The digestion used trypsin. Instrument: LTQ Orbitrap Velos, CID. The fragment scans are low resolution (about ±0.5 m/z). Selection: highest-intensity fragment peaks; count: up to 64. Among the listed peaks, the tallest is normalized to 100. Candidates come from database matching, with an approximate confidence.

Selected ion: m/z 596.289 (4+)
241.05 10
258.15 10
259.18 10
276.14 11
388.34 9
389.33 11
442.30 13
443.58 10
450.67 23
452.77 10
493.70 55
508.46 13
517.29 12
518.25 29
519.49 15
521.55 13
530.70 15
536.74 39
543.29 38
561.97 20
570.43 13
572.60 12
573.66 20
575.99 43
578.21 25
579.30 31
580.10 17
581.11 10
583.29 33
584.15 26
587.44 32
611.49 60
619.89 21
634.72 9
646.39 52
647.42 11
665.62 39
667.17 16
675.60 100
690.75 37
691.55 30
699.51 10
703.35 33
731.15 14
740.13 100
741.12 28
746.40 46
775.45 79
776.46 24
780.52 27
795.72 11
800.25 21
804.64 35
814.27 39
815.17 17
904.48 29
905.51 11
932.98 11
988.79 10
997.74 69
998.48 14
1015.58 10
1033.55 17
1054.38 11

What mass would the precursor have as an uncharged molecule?
2381.127 Da. Working: subtract the proton mass 1.00728 from the m/z, then multiply by 4.

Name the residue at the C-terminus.
Lysine (K).

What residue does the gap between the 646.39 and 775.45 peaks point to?
The gap equals 129.06 and corresponds to glutamate (E), which has a residue mass of 129.04.

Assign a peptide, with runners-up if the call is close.
1. FFDEQIKELAQEEEQEIEK (99%)

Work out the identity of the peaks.
258.15 [y2-H2O+], 276.14 [y2+], 388.34 [y6++], 389.33 [y3+], 452.77 [y7++], 517.29 [y8++], 518.25 [y4+], 575.99 [b9++], 611.49 [b10++], 646.39 [y5+], 647.42 [y5+ isotope], 675.60 [b11++], 740.13 [b12++], 775.45 [y6+], 776.46 [y6+ isotope], 780.52 [b6+], 804.64 [b13++], 904.48 [y7+], 905.51 [y7+ isotope], 932.98 [b15++], 997.74 [b16++], 1033.55 [y8+], 1054.38 [b17++]

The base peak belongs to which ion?
m/z: 675.60 | Ion: b11++ | Description: the first 11 residues (FFDEQIKELAQ), charge 2+

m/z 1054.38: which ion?
Peak m/z 1054.38 -> b17++: the first 17 residues (FFDEQIKELAQEEEQEI), charge 2+.

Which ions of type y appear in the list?
y2, y3, y4, y5, y6, y7 and y8.